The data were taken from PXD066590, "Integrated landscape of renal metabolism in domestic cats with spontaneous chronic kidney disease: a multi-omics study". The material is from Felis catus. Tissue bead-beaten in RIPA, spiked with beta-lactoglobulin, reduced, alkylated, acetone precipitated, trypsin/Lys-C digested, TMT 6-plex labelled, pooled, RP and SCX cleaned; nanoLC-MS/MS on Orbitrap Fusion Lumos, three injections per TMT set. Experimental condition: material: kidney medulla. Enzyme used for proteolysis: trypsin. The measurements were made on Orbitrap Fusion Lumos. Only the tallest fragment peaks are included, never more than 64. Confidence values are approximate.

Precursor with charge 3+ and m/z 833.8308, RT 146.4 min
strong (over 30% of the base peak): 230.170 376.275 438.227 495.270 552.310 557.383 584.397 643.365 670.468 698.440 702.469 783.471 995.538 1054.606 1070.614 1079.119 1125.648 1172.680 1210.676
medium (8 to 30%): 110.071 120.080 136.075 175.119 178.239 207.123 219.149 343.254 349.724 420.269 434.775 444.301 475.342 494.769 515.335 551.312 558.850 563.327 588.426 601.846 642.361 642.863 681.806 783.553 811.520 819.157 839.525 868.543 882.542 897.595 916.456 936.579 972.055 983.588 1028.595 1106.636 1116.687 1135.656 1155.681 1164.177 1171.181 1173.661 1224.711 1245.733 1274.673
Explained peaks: 230.170 whole tag, 1070.614 y_17-NH3++, 670.468 b_4, 1079.119 y_17++, 557.383 b_3, 175.119 y_1, 783.553 b_5, 343.254 b_1, 444.301 b_2, 558.850 y_8++, 515.335 y_7++, 897.595 b_6, 1245.733 y_9, 1028.595 y_16++, 1106.636 b_16++, 1116.687 y_8, 972.055 y_15++, 1155.681 b_8
Putative peptide: [TMT6plex]-LTILLNEEVESGK[TMT6plex]EVVLR - very high, 99%
PTMs: a TMT 6/10/11-plex tag on the N-terminus and a TMT 6/10/11-plex tag on K13; Monoisotopic mass: 2498.4725 Da; Precursor mass error: -0.8 ppm; Intensity explained: 29%; Bond coverage: 12 of 17; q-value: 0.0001; Protein's organism: Felis catus; Measured neutral mass: 2498.471 Da; Order not shown by the fragments: G12-V16